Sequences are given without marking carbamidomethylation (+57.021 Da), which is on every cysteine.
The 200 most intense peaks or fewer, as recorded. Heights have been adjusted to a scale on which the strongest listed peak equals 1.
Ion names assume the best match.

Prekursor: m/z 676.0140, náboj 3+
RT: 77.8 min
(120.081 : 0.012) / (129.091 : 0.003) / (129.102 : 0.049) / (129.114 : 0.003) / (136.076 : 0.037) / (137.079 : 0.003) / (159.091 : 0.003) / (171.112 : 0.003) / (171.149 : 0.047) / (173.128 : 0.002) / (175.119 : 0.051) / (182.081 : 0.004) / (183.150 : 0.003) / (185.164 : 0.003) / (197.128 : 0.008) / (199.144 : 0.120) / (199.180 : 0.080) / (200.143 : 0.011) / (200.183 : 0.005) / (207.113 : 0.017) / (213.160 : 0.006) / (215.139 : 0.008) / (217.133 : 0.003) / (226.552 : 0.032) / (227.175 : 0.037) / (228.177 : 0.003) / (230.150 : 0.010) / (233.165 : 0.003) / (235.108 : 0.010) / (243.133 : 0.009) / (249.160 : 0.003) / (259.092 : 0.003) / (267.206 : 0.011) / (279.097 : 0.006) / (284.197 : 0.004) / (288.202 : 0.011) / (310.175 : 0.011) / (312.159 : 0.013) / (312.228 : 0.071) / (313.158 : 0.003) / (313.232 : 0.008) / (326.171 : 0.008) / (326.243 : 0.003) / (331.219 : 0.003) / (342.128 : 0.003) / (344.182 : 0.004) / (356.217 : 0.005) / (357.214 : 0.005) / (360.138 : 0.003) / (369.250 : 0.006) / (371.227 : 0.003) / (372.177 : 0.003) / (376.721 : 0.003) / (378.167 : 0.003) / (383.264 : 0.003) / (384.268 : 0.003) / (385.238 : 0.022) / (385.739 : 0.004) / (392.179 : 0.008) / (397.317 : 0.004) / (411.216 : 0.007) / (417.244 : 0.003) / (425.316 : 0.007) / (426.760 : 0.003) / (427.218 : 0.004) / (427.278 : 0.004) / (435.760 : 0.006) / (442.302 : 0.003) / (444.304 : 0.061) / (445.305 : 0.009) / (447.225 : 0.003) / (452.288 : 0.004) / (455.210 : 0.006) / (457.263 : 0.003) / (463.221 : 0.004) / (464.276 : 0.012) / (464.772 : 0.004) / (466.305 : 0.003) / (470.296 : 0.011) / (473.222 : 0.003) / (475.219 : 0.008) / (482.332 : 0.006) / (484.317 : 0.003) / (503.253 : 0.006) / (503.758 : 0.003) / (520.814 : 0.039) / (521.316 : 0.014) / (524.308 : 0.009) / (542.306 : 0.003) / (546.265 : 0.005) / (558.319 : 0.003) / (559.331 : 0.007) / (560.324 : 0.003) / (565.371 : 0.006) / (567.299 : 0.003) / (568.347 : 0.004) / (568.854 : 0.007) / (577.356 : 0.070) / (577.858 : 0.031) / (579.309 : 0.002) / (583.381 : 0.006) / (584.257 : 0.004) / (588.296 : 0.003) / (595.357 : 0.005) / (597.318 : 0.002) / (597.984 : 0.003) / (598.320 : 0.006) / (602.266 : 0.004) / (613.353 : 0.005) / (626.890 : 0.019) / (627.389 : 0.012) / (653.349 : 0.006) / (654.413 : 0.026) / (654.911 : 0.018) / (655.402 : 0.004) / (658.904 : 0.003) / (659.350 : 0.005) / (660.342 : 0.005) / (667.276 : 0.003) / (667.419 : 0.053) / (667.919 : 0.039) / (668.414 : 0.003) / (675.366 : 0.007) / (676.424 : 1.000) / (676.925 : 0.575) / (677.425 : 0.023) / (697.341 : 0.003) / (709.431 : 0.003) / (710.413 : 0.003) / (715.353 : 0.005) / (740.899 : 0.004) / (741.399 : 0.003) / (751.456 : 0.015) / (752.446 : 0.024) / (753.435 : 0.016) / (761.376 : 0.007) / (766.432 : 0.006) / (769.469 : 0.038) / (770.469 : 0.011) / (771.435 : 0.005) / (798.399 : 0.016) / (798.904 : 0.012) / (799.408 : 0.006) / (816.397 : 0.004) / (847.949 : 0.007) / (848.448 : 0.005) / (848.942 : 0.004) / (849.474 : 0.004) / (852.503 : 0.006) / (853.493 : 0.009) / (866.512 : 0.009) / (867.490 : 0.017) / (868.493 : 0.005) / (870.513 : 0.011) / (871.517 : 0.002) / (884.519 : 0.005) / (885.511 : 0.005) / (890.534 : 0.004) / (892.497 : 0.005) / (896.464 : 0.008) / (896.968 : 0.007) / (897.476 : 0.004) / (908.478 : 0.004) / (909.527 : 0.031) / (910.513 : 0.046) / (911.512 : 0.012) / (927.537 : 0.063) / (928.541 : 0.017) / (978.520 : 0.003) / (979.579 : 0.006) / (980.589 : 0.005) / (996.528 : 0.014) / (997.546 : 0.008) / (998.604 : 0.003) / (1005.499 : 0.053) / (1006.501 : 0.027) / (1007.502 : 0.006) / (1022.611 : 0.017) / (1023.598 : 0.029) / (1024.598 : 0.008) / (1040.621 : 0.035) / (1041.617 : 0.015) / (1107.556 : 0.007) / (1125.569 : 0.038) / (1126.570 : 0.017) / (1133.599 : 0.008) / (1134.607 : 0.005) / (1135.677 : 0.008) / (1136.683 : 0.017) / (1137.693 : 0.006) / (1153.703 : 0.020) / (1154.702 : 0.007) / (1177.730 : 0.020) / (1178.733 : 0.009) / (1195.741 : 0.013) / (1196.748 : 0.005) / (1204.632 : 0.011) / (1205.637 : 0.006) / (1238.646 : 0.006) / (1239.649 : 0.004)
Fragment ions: y1+ at 175.119, y2+ at 288.202, y3+ at 417.244, y5+ at 660.342, y6+ at 761.376, y8+ at 1005.499, y8++ at 503.253, y9+ at 1133.599, y9++ at 567.299, y10+ at 1204.632, y11++ at 659.350, y12++ at 740.899, y13++ at 798.399, y14++ at 847.949, y15++ at 896.464, y15+++ at 597.984, b2+ at 235.108, b5+ at 546.265, a2+ at 207.113, imm F at 120.081, imm R at 129.114, imm Y at 136.076, imm Y isotope at 137.079, y8++ isotope at 503.758, y12++ isotope at 741.399, y13++ isotope at 798.904, y13++ 2nd isotope at 799.408, y14++ isotope at 848.448, y14++ 2nd isotope at 848.942, y15++ isotope at 896.968, y15++ 2nd isotope at 897.476, y8+ isotope at 1006.501, y8+ 2nd isotope at 1007.502, y9+ isotope at 1134.607, y10+ isotope at 1205.637
Leading candidate: YAPVDYLAKPFTQDELR [90%]
Formula: C94H140N22O28
Calculated mass: 2025.0207 Da
Precursor error: -0.3 ppm
Intensity explained: 9%
Backbone bonds with an ion: 13 of 16
Protein match: Response regulator with CheY-like receiver, AAA-type ATPase, and DNA-binding domains (Ferpe_1955, H9UER1)
Taxon: Fervidobacterium pennivorans
Observed mass: 2025.020 Da

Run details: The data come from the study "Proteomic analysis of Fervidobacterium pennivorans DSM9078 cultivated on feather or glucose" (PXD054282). The sample is from Fervidobacterium pennivorans DSM 9078. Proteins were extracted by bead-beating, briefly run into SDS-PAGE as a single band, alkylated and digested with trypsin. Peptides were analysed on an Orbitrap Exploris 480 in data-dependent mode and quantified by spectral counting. Conditions of this sample: strain: DSM 9078; genome: CP003260. The protease here was trypsin. The instrument in this experiment was Orbitrap Exploris 480.